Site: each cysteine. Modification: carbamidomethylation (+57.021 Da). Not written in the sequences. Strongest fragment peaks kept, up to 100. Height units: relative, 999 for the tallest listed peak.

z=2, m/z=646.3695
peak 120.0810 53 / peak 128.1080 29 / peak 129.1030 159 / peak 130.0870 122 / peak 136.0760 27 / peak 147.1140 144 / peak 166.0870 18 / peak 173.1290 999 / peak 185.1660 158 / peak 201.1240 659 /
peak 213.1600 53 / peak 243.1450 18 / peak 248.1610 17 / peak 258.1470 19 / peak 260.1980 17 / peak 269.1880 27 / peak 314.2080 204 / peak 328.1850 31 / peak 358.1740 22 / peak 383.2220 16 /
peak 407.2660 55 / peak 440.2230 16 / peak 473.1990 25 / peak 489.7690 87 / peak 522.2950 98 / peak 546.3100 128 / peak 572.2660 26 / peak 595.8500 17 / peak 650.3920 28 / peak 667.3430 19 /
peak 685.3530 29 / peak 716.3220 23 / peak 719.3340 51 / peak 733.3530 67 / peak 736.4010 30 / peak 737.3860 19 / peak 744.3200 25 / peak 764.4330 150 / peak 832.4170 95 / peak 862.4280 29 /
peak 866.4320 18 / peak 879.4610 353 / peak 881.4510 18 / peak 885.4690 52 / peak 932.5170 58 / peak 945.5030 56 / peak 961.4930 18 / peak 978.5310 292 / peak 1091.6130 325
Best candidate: TVLVDNKDFLK, probability 99%
Molecular formula: C59H98N14O18
Monoisotopic mass: 1290.7184 Da
Cleavages seen: 10 of 10
Neutral mass: 1290.724 Da
Order not shown by the fragments: none
Assigned peaks: y1 (147.11); y2 (260.20); y3 (407.27); y4 (522.30); y5 (650.39); y6 (764.43); y7 (879.46); y8 (978.53); y8^2 (489.77); y9 (1091.61); y9^2 (546.31); y10^2 (595.85); b2 (201.12); b3 (314.21); b8 (885.47); y1-H2O (129.10); y1-NH3 (130.09); y7-NH3 (862.43); a2 (173.13); int(VL-CO) (185.17); int(VL) (213.16); int(NK) (243.15); int(DNK) (358.17); int(DNKD) (473.20); imm F (120.08)

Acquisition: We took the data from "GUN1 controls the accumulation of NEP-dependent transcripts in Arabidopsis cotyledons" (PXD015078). The sample analysed here came from Arabidopsis thaliana. Experimental condition: strain: Col-0; genotype: wild type; material: seedlings (cotyledons); treatment: none (no lincomycin); time: 6 days after sowing; extract: soluble protein fraction. The protein sample was treated with trypsin for digestion. Instrument used: Q Exactive.